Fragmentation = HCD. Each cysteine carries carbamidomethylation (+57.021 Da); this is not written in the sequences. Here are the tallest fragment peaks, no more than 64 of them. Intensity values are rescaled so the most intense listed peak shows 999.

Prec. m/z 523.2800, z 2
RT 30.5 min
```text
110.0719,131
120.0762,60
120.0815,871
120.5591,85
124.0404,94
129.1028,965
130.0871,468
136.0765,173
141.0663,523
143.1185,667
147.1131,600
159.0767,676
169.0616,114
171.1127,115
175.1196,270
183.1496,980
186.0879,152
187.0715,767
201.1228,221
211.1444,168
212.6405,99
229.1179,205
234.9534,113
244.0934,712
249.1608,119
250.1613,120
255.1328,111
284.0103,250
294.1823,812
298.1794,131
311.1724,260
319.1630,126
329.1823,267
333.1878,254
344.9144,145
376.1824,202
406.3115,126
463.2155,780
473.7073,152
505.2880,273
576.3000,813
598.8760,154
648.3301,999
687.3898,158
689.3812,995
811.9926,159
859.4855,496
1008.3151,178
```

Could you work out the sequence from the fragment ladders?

Converting the precursor at m/z 523.2800 (2+) to neutral mass gives 1044.545 Da.

Beginning at water plus a proton (19.018), read the y ions from the C-terminus:
y1 147.1131: +128.0953 = K
y3 319.1630: +172.0499 = a gap (could be D + G, in either order)
y4 376.1824: +57.0194 = G
y5 463.2155: +87.0331 = S
y6 576.3000: +113.0845 = L/I
y7 689.3812: +113.0812 = L/I
y9 859.4855: +170.1043 = a gap (could be A + V, or G + L/I, in either order)
Remaining mass between the last y ion and MH+: 186.07 = a gap (could be W, or A + D, or E + G, in either order)

The b ions, taken from the N-terminus, build up from a proton (1.007):
b 187.0715: +186.0642 = a gap (could be W, or A + D, or E + G, in either order)
b 244.0934: +57.0219 = G

Joining the ladders at b 244.0934 and y 689.3812: 113.09 = L/I

So far the sequence reads <gap 186.0642>GLLLSG<gap 172.0499>K, with masses in place of the unread parts. I and L are not distinguished.

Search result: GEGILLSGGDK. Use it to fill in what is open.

The gap of 186.0642 is GE, calculated 186.064.
The gap of 172.0499 is GD, calculated 172.048.
Calculated mass 1044.545 Da; observed 1044.545 Da.

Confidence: high, 99%
Matched peaks: y1 147.1131, y3 319.1630, y4 376.1824, y5 463.2155, y6 576.3000, y7 689.3812, y9 859.4855, b2 187.0715, b3 244.0934, y1-H2O 129.1028, y1-NH3 130.0871, b2-H2O 169.0616, a2 159.0767